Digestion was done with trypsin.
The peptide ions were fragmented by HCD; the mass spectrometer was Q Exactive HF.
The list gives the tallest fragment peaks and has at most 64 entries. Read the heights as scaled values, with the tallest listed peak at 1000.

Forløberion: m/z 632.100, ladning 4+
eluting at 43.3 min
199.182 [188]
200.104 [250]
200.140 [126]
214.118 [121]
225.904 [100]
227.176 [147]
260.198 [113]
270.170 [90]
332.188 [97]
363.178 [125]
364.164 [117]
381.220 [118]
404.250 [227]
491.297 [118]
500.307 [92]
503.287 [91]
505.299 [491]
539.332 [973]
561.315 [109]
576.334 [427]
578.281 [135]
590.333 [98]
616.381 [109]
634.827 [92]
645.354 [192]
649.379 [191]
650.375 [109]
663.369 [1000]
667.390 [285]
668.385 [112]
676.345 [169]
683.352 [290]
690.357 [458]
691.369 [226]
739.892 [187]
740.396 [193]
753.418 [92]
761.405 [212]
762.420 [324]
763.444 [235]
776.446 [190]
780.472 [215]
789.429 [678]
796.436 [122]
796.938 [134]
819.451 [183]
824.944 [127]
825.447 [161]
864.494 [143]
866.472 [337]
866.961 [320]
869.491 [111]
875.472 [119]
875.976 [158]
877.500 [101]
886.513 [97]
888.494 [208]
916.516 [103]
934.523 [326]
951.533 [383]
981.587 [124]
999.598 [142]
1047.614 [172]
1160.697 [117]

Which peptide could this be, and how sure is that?
LPHNVEVVNPEHLIGTLSATGSLK, 99%

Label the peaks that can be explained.
663.369 y7, 789.429 b7, 505.299 y5, 690.357 b6, 576.334 y6, 866.472 b16-H2O²⁺, 934.523 y10, 762.420 y15²⁺, 866.961 b16-NH3²⁺, 683.352 b12²⁺, 404.250 y4, 888.494 b8, 740.396 b13²⁺ isotope, 645.354 y7-H2O, 649.379 y13²⁺, 776.446 y8, 199.182 LI-CO internal, 739.892 b13²⁺, 819.451 y16²⁺, 1047.614 y11, 676.345 PHNVEV internal, 825.447 b15²⁺ isotope, 875.976 b16²⁺ isotope, 227.176 LI internal, 796.938 b14²⁺ isotope, 824.944 b15²⁺, 796.436 b14²⁺, 214.118 NV internal, 875.472 b16²⁺, 364.164 PEH internal, 1160.697 y12, 260.198 y2, 561.315 b5, 916.516 y10-H2O, 877.500 y9, 590.333 PEHLI internal, 332.188 y7²⁺, 753.418 y15-H2O²⁺
Further peaks fit a co-eluting peptide: GAALSTFISLAGR, 2+, precursor 632.36. Ions: 200.104 b3, 616.381 y6, 763.444 y7, 864.494 y8, 951.533 y9